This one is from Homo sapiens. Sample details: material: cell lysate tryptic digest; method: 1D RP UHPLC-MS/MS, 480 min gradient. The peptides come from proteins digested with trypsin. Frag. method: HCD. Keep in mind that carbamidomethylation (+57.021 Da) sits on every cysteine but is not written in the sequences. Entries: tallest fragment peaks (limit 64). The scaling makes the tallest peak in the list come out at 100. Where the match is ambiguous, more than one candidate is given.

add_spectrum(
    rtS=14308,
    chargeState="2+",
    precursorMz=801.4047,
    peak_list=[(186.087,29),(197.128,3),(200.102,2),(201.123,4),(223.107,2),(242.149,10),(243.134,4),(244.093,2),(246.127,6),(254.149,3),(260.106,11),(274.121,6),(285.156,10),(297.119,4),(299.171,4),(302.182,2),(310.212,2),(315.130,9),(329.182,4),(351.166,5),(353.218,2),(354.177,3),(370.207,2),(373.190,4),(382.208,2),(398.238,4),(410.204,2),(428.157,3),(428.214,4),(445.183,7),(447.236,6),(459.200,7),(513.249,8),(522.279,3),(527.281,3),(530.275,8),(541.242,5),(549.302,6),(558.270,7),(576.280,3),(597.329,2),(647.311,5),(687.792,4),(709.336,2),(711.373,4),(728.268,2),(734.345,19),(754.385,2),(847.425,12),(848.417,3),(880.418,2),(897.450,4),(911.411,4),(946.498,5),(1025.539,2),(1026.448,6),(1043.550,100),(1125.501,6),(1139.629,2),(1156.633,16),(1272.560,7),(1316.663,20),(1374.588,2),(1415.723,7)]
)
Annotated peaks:
ion	m/z
y3	447.24
y4	576.28
y5	647.31
y6	734.35
y7	847.43
y8	946.50
y9	1043.55
y9++	522.28
y10	1156.63
y11	1316.66
y12	1415.72
b2	186.09
b3	285.16
b4	445.18
b5	558.27
b7	754.39
b10	1025.54
b4-NH3	428.16
b5-NH3	541.24
a5	530.28
internal PV	197.13
internal IS	201.12
internal EN	244.09
internal CL-CO	246.13
internal VC	260.11
internal CL	274.12
internal AEN-H2O	297.12
internal LPV	310.21
internal AEN	315.13
internal VCL	373.19
Top hit: GQVCLPVISAENWK via the M+1 peak
Estimated confidence: probable, 90%
Explained intensity: 72%
Backbone bonds with an ion: 10 of 13
Measured neutral mass: 1600.795 Da (M+1 peak)
Order not shown by the fragments: G1-Q2, N12-K14